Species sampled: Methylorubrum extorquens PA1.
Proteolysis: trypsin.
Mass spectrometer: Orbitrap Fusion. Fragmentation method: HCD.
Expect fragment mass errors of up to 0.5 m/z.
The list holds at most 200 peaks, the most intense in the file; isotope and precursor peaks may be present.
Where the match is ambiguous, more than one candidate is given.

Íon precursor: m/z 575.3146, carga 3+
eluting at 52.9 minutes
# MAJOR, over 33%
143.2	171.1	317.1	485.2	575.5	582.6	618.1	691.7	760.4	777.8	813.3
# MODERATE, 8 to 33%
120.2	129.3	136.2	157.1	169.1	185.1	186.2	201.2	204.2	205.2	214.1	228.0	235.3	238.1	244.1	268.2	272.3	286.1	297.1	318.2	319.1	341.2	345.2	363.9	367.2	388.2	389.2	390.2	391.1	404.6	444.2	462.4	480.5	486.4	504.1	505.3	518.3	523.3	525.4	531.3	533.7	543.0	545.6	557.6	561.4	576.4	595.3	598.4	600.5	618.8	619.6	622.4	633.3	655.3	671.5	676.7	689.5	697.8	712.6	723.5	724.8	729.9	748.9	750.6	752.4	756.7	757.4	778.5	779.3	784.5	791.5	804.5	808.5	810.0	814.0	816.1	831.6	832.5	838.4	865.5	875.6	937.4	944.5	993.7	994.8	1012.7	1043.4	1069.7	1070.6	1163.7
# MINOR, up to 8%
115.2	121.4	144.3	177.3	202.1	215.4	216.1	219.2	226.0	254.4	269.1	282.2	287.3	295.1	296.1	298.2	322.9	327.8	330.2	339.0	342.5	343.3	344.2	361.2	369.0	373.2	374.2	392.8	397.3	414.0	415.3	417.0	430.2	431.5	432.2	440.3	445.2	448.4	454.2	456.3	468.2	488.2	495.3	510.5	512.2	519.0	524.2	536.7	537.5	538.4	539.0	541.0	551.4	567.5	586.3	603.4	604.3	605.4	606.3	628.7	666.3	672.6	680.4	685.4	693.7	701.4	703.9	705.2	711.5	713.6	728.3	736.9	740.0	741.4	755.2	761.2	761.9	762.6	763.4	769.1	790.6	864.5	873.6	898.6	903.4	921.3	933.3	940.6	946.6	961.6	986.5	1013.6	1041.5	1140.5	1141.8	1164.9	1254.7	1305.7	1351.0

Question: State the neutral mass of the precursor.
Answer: Computed: 1722.922 Da. Method: (m/z − 1.00728) × 3.

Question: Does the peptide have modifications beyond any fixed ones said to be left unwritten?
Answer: Modifications to report: none.

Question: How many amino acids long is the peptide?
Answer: 17 residues.

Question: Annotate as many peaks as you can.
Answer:
120.2  imm. F
143.2  a2
171.1  b2
204.2  y2
228.0  b3
317.1  y3
388.2  y4
485.2  y5
486.4  y5 iso1
561.4  b6
582.6  y11^2
618.1  y12^2 or b7
622.4  y6
691.7  y13^2
748.9  y14^2
777.8  y15^2
808.5  y7
813.3  y16^2
993.7  y9
1163.7  y11
1164.9  y11 iso1

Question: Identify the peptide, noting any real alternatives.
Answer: {"VAGDFAGIGKWHPAIGK": "confident"}

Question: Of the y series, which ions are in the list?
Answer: y2, y3, y4, y5, y6, y7, y9, y11, y13, y14, y15 and y16.